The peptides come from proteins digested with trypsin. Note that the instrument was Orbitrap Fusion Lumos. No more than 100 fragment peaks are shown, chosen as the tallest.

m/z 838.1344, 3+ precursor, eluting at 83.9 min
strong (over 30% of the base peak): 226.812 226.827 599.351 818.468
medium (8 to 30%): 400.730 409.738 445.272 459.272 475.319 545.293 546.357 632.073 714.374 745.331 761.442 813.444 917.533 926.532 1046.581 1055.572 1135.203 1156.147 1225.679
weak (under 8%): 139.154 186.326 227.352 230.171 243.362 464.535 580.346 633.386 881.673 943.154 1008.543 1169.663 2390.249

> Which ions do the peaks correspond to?
y5 599.351; y6 +D 714.374; y7 +V 813.444; y8 +I 926.532; y9 +E 1055.572; y11 +GI 1225.679; b2 +(+304.21)-VA 475.319; b3 +A 546.357; b4 +S 633.386; b5 +Q 761.442; b6 +G 818.468; b7 +V 917.533; b8 +E 1046.581

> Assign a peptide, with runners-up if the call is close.
#1 (+304.21)-VAASQGVELGAGIEIVDPEVVR: 99%

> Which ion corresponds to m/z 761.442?
Ion b5 is the peak at m/z 761.442: the first 5 residues (VAASQ), charge 1+.